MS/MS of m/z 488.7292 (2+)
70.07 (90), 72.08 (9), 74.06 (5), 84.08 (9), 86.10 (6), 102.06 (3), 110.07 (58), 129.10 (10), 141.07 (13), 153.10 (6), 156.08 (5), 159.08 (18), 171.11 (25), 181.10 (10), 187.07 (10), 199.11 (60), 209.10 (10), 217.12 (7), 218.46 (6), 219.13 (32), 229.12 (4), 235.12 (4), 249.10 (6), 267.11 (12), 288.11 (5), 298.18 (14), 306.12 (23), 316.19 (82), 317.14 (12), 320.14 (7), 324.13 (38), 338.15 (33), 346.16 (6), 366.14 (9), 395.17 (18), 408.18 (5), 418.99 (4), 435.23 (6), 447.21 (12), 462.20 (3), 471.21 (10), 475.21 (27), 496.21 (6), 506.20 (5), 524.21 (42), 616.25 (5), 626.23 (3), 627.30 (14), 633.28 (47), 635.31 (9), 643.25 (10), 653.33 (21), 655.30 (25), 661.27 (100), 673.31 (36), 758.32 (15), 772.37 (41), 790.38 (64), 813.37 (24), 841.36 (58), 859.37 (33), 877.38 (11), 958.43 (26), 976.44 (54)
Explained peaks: y2 +TV at 219.13 | y3 +P at 316.19 | y6 +AEH at 653.33 | y7 +H at 790.38 | b2 +GE at 187.07 | b3 +H at 324.13 | b4 +A at 395.17 | b5 +E at 524.21 | b6 +H at 661.27 | b7 +P at 758.32 | b8 +T at 859.37 | y3-18 at 298.18 | y4-18 at 435.23 | y6-18 at 635.31 | b3-18 at 306.12 | b5-18 at 506.20 | b8-18 at 841.36 | a2 at 159.08 | a6 at 633.28 | internal-PT-28 at 171.11 | internal-PT-18 at 181.10 | internal-PT at 199.11 | internal-HA at 209.10 | internal-HP at 235.12 | internal-EH-18 at 249.10 | internal-EH at 267.11 | internal-EHA-18 at 320.14 | internal-EHA at 338.15 | internal-HAEH at 475.21 | imm P at 70.07 | imm V at 72.08 | imm T at 74.06 | imm E at 102.06 | imm H at 110.07
Peptide call: GEHAEHPTV - 99%
PTMs: none
Formula: C41H61N13O15
Calculated mass: 975.4410 Da
Precursor error: +2.9 ppm
Matched intensity: 72%
Backbone bonds with an ion: 7 of 8
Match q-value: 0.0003
Protein match: Tripartite motif-containing protein 2 (TRIM2, Q9C040)
Protein positions: 144-152
Organism: Homo sapiens
Neutral mass: 975.444 Da
Order not fixed by the main ion series: G1-E2

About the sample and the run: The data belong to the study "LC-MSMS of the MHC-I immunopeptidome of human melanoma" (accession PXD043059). The sample analysed here came from Homo sapiens. These peptides were analyzed without prior protease digestion. Instrument used: orbitrap.